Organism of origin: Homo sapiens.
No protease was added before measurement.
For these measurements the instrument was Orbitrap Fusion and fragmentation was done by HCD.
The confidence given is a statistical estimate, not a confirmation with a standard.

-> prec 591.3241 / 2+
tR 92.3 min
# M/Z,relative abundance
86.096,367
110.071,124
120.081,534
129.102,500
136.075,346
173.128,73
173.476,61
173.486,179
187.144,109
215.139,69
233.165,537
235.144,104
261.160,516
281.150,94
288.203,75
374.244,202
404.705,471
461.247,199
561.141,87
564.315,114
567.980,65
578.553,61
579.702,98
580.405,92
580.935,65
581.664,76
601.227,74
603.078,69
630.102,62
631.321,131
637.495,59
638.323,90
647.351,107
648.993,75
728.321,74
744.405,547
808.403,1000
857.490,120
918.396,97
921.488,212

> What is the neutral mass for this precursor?
1180.634 Da, calculated as (m/z − 1.00728) × 2.

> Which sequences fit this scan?
FLLPM[Oxidation]FERL
How sure: 99%

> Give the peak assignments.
[(86.10, "imm(L/I)"), (120.08, "imm(F)"), (233.17, "a2"), (261.16, "b2"), (288.20, "y2"), (374.24, "b3"), (404.71, "y6²⁺"), (461.25, "y7²⁺"), (564.32, "y4"), (647.35, "y5-CH4SO"), (744.41, "y6-CH4SO"), (808.40, "y6"), (857.49, "y7-CH4SO"), (921.49, "y7")]

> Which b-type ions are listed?
b2 and b3.

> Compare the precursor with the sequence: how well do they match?
Error in ppm: +1.9 (calculated m/z 591.3230).

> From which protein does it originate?
ATP-dependent RNA helicase DDX54 (DDX54, Q8TDD1), residues 150 to 158.